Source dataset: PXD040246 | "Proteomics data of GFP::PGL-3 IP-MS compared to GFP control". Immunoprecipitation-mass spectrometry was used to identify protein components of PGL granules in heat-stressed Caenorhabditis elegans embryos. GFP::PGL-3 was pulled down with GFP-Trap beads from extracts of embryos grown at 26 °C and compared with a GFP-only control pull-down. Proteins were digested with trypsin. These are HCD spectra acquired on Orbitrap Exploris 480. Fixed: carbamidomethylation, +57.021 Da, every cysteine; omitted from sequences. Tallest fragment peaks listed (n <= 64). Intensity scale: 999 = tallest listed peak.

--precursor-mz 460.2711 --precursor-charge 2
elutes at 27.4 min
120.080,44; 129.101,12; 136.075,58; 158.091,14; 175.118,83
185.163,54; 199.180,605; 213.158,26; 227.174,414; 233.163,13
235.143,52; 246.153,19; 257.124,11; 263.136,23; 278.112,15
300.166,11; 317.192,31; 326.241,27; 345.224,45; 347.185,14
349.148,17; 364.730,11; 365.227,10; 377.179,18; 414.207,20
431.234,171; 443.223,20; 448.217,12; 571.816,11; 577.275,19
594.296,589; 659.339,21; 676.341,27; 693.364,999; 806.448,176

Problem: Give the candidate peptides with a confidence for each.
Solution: LLVYNAAR
Confidence: 99%

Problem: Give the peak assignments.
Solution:
136.075  imm. Y
158.091  y1-NH3
175.118  y1
185.163  int(LV-CO)
199.180  a2
213.158  int(LV)
227.174  b2
235.143  int(VY-CO)
246.153  y2
257.124  int(NAA)
263.136  int(VY)
278.112  int(YN)
300.166  y3-NH3
317.192  y3
326.241  b3
347.185  y6^2
349.148  int(YNA)
377.179  int(VYN)
414.207  y4-NH3
431.234  y4
448.217  int(VYNA)
577.275  y5-NH3
594.296  y5
676.341  y6-NH3
693.364  y6
806.448  y7

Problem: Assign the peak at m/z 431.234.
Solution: Peak at m/z 431.234, assigned y4: the last 4 residues (NAAR), charge 1+.